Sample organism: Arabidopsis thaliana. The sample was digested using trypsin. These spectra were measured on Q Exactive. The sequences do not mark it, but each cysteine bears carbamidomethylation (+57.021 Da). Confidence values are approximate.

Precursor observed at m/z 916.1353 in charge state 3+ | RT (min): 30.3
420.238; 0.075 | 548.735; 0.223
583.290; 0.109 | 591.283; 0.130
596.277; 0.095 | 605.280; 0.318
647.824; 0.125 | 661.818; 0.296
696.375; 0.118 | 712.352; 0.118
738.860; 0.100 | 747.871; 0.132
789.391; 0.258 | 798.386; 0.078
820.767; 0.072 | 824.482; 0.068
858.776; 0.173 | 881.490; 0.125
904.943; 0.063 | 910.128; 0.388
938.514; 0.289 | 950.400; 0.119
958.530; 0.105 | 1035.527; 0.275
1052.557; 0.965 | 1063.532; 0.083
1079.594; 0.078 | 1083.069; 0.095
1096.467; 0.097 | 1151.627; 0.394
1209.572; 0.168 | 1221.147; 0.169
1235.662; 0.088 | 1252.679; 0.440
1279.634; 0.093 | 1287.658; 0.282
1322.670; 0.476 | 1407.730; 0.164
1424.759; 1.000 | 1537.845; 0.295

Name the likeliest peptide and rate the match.
TADGDEGGKHQLITATVNGGKLYICK
Chance of being right: 99%

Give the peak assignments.
583.290 [y4+], 696.375 [y5+], 824.482 [y6+], 881.490 [y7+], 938.514 [y8+], 1052.557 [y9+], 1151.627 [y10+], 1252.679 [y11+], 1424.759 [y13+], 1537.845 [y14+], 958.530 [y17++], 1079.594 [y20++], 1287.658 [y24++], 858.776 [y24+++], 1096.467 [b11+], 548.735 [b11++], 605.280 [b12++], 661.818 [b13++], 712.352 [b14++], 747.871 [b15++], 798.386 [b16++], 904.943 [b18++], 1035.527 [y9-NH3+], 1235.662 [y11-NH3+], 1407.730 [y13-NH3+], 1221.147 [y23-H2O++], 950.400 [b10-H2O+], 596.277 [b12-H2O++], 738.860 [b15-H2O++], 789.391 [b16-H2O++], 910.128 [p-H2O+++]